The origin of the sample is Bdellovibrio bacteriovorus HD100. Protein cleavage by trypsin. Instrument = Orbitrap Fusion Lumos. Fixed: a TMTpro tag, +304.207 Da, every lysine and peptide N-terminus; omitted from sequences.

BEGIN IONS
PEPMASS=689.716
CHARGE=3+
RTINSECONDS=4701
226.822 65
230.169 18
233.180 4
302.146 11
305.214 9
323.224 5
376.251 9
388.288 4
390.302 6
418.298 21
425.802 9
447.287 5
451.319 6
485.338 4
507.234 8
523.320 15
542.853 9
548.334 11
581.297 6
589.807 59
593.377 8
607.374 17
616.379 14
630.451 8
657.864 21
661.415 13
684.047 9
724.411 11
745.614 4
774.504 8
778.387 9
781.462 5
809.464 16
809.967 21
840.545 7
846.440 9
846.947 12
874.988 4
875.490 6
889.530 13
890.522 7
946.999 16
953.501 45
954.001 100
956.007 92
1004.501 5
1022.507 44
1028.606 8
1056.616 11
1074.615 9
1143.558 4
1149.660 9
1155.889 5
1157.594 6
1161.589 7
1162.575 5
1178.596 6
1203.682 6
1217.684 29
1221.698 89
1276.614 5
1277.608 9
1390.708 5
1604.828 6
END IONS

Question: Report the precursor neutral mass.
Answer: The neutral mass is 2066.126 Da, from (m/z − 1.00728) × 3.

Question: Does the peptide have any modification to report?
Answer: No, nothing to report.

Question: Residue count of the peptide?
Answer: Its length is 17 residues.

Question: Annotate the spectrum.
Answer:
507.23: y5+
778.39: y8+ +SAL
1022.51: y10+ +PF
1178.60: y11+ +R
589.81: y11++
846.44: y16++
376.25: b1+ +A
447.29: b2+ +A
548.33: b3+ +T
661.42: b4+ +L
774.50: b5+ +I
889.53: b6+ +D
523.32: b7++ +R
724.41: b11++
809.46: b13++ +LG
874.99: b14++ +M
947.00: b16++ +SG
302.15: y3-NH3+
1004.50: y10-H2O+
1161.59: y11-NH3+
581.30: y11-NH3++
1276.61: y12-NH3+
1028.61: b7-NH3+
684.05: p-NH3+++
305.21: cleaved tag
809.97: b13++ iso1
846.95: y16++ iso1
875.49: b14++ iso1

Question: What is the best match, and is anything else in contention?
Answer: AATLIDRPFSALGMSGR - 99%

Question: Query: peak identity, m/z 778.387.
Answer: The ion at m/z 778.387 is y8+, corresponding to the last 8 residues (SALGMSGR), charge 1+.